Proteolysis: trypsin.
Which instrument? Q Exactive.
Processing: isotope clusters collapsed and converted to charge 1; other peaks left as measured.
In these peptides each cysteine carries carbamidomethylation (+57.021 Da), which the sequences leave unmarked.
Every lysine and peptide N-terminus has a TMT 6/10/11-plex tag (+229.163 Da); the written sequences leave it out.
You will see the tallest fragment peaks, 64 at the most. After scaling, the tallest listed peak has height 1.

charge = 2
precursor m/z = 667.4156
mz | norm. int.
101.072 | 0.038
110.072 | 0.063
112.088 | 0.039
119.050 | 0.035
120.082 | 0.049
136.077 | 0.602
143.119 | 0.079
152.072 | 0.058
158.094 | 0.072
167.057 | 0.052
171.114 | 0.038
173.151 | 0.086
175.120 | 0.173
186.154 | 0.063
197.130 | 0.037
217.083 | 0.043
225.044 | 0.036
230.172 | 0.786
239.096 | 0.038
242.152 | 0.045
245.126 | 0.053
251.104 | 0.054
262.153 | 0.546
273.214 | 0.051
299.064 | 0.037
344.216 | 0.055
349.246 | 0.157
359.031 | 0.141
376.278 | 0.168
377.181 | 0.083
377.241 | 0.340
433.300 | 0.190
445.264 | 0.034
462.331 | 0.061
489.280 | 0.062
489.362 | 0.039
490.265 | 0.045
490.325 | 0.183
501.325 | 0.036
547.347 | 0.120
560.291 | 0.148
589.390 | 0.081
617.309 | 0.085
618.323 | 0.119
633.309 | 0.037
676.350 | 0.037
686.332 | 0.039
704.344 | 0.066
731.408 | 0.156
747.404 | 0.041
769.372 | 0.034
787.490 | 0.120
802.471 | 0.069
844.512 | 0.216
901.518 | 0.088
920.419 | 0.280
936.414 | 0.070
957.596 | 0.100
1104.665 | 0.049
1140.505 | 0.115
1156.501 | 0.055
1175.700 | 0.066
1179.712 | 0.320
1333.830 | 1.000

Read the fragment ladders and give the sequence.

Precursor record: m/z 667.4156 | charge 2+ | neutral mass 1332.817 Da.

The y ions, taken from the C-terminus, build up from water plus a proton (19.018):
y1 376.278: +357.260 = K(+229.16)
y2 433.300: +57.022 = G
y? 589.390: +156.090 = a gap (could be R, or G + V, in either order)
y? 787.490: +198.100 = a gap (could be P + T, in either order)
y? 844.512: +57.022 = G
y? 957.596: +113.084 = L/I
MH+ minus the last y ion: 376.23 = F with the terminal +229.16

b ladder as read from the N-terminus, with a proton (1.007) as the base:
b1 377.241: +376.234 = F with the terminal +229.16
b2 490.325: +113.084 = L/I
b3 547.347: +57.022 = G
b? 802.471: +255.124 = an open gap
Subtracting water and the last b ion from MH+: 513.34 = a gap (could be K(+229.16) + R, in either order)

Between the cleavages of b 802.471 and y 589.390, by the precursor mass: 57.03 = G
Between the cleavages of b 802.471 and y 433.300, by the precursor mass: 99.06 = V

Putting the steps together: FLG(198.100 Da)GVGK. This is not a full sequence. I and L are not distinguished.

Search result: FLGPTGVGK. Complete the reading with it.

PT weighs 198.100, for the gap of 198.100.
The whole peptide comes to 1332.817 Da, against 1332.817 measured.

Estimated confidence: 0.99
Explained peaks: 376.28 is y1, 433.30 is y2, 589.39 is y4, 787.49 is y6, 844.51 is y7, 957.60 is y8, 377.24 is b1, 490.33 is b2, 547.35 is b3, 802.47 is b6, 349.25 is a1, 462.33 is a2, 1333.83 is parent, 120.08 is immonium F, 230.17 is tag ion